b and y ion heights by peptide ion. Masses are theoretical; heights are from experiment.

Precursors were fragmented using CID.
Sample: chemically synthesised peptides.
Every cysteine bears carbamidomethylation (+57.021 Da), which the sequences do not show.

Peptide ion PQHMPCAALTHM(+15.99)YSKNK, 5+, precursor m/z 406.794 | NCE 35
(131.0815, 21) y2++
(147.1128, 101) y1
(182.0924, 34) b3++
(195.1290, 37) y3++
(226.1186, 100) b2
(238.6450, 16) y4++
(247.6126, 119) b4++
(261.1557, 76) y2
(296.1390, 29) b5++
(308.4850, 136) y7+++
(320.1767, 179) y5++
(342.1675, 154) y8+++
(363.1775, 728) b3
(376.1544, 342) b6++
(379.8622, 282) y9+++
(389.2507, 321) y3
(393.6944, 67) y6++
(411.6729, 121) b7++
(427.2203, 75) y11+++
(447.1915, 549) b8++
(462.2238, 609) y7++
(464.5388, 97) b12+++
(476.2827, 665) y4
(494.2180, 221) b4
(503.7335, 289) b9++
(512.7477, 999) y8++
(512.9148, 999) y13+++
(518.8932, 84) b13+++
(547.9039, 50) b14+++
(554.2573, 91) b10++
(556.5949, 80) y14+++
(569.2897, 345) y9++
(590.6022, 49) b15+++
(591.2708, 28) b5
(602.2812, 54) y15+++
(604.8082, 117) y10++
(622.7868, 29) b11++
(628.6165, 8) b16+++
(639.3461, 99) y5
(640.3268, 163) y11++
(644.9674, 32) y16+++
(696.3045, 31) b12++
(720.3421, 63) y12++
(751.3015, 5) b6
(768.8685, 14) y13++
(777.8362, 10) b13++
(786.3815, 39) y6
(821.3522, 25) b14++
(822.3386, 34) b7
(893.3757, 21) b8
(923.4404, 5) y7
(942.4211, 5) b16++

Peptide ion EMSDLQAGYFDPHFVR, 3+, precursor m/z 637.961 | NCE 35
(211.1315, 1) y3++
(261.0904, 13) b2
(274.1874, 2) y2
(279.6610, 30) y4++
(328.1874, 128) y5++
(348.1224, 1) b3
(385.7008, 103) y6++
(421.2558, 13) y3
(459.2350, 260) y7++
(463.1493, 2) b4
(540.7667, 117) y8++
(558.3147, 318) y4
(569.2775, 699) y9++
(576.2334, 13) b5
(604.7960, 999) y10++
(655.3674, 27) y5
(668.8253, 353) y11++
(704.2920, 15) b6
(725.3673, 149) y12++
(746.3141, 2) b13++
(770.3944, 9) y6
(775.3291, 15) b7
(782.8808, 87) y13++
(819.8483, 2) b14++
(826.3968, 253) y14++
(832.3505, 7) b8
(869.3825, 1) b15++
(891.9171, 5) y15++
(917.4628, 8) y7
(995.4139, 5) b9
(1080.5261, 3) y8
(1137.5476, 2) y9
(1142.4823, 3) b10
(1208.5847, 1) y10
(1257.5093, 13) b11

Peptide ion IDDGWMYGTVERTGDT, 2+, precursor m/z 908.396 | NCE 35
(292.1139, 5) y3
(344.1452, 20) b3
(393.1616, 55) y4
(401.1667, 19) b4
(468.2251, 5) y9++
(549.2627, 209) y5
(587.2460, 130) b5
(615.2770, 9) y11++
(678.3053, 390) y6
(708.3167, 45) y12++
(712.3192, 42) b12++
(718.2865, 187) b6
(736.8274, 45) y13++
(762.8430, 60) b13++
(777.3737, 347) y7
(791.3538, 82) b14++
(794.3408, 83) y14++
(848.8672, 666) b15++
(851.8543, 24) y15++
(878.4214, 182) y8
(881.3498, 315) b7
(935.4429, 999) y9
(938.3713, 58) b8
(1039.4189, 59) b9
(1098.5062, 822) y10
(1138.4874, 100) b10
(1229.5466, 642) y11
(1267.5299, 77) b11
(1415.6260, 62) y12
(1423.6311, 212) b12
(1472.6475, 38) y13
(1524.6787, 26) b13
(1581.7002, 14) b14
(1587.6744, 22) y14
(1696.7272, 1) b15
(1702.7013, 4) y15

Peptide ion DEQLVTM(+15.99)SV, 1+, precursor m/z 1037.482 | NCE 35
(352.1537, 18) y3
(373.1354, 133) b3
(453.2014, 346) y4
(486.2195, 342) b4
(552.2698, 204) y5
(585.2878, 999) b5
(665.3538, 167) y6
(686.3356, 416) b6
(793.4124, 180) y7
(833.3710, 892) b7
(920.4030, 979) b8
(922.4550, 23) y8

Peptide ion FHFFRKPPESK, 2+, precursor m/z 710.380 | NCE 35
(234.1448, 63) y2
(279.1501, 15) y5++
(285.1346, 470) b2
(343.1976, 73) y6++
(363.1874, 12) y3
(421.2481, 19) y7++
(432.2030, 356) b3
(432.2374, 356) b6++
(460.2402, 240) y4
(480.7638, 51) b7++
(494.7823, 49) y8++
(529.2902, 52) b8++
(557.2930, 706) y5
(568.3166, 101) y9++
(579.2714, 330) b4
(637.3275, 724) b10++
(685.3879, 257) y6
(735.3726, 192) b5
(841.4890, 150) y7
(863.4675, 999) b6
(960.5203, 150) b7
(988.5574, 259) y8
(1057.5730, 36) b8
(1135.6259, 497) y9
(1186.6156, 218) b9
(1272.6848, 101) y10
(1273.6477, 160) b10

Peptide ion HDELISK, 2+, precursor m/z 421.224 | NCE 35
(147.1128, 999) y1
(234.1448, 9) y2
(248.1135, 11) b4++
(253.0931, 810) b2
(295.1814, 5) y5++
(347.2289, 12) y3
(348.1716, 90) b6++
(382.1357, 14) b3
(460.3130, 3) y4
(495.2198, 6) b4
(589.3555, 265) y5
(608.3038, 11) b5
(695.3359, 686) b6
(704.3825, 480) y6

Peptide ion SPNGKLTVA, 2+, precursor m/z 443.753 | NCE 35
(185.0921, 200) b2
(189.1234, 165) y2
(266.1787, 9) y5++
(290.1711, 32) y3
(294.6894, 6) y6++
(299.1350, 24) b3
(299.1714, 24) b6++
(349.6952, 65) b7++
(351.7109, 175) y7++
(356.1565, 56) b4
(399.2294, 999) b8++
(400.2372, 717) y8++
(403.2551, 51) y4
(484.2514, 117) b5
(531.3501, 49) y5
(588.3715, 256) y6
(597.3355, 120) b6
(698.3832, 378) b7
(702.4145, 412) y7
(797.4516, 269) b8
(799.4672, 7) y8

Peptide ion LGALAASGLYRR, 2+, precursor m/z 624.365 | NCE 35
(175.1190, 33) y1
(242.1499, 529) b3
(331.2201, 41) y2
(355.2340, 178) b4
(411.7327, 72) y7++
(426.2711, 224) b5
(447.2512, 227) y8++
(494.2834, 267) y3
(497.3082, 159) b6
(503.7932, 366) y9++
(537.3087, 231) b11++
(539.3118, 375) y10++
(567.8226, 408) y11++
(584.3402, 172) b7
(607.3674, 435) y4
(641.3617, 91) b8
(664.3889, 342) y5
(751.4210, 246) y6
(754.4457, 26) b9
(822.4581, 503) y7
(893.4952, 153) y8
(917.5091, 62) b10
(1006.5792, 188) y9
(1073.6102, 999) b11
(1077.6163, 7) y10
(1134.6378, 10) y11

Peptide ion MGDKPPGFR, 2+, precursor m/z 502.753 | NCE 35
(175.1190, 27) y1
(189.0692, 69) b2
(216.5992, 1) b4++
(238.6344, 5) y4++
(265.1256, 10) b5++
(287.1608, 11) y5++
(304.0962, 85) b3
(322.1874, 10) y2
(351.2083, 85) y6++
(379.2088, 25) y3
(408.7218, 51) y7++
(432.1911, 112) b4
(437.2325, 96) y8++
(476.2616, 98) y4
(529.2439, 22) b5
(573.3143, 999) y5
(626.2966, 20) b6
(683.3181, 12) b7
(701.4093, 37) y6
(816.4363, 10) y7
(830.3865, 30) b8
(873.4577, 33) y8

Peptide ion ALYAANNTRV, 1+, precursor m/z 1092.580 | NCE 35
(348.1918, 52) b3
(375.2350, 59) y3
(419.2289, 96) b4
(489.2780, 85) y4
(490.2660, 103) b5
(603.3209, 144) y5
(604.3090, 82) b6
(674.3580, 96) y6
(718.3519, 74) b7
(745.3951, 113) y7
(819.3995, 124) b8
(908.4584, 115) y8
(975.5007, 999) b9
(1021.5425, 17) y9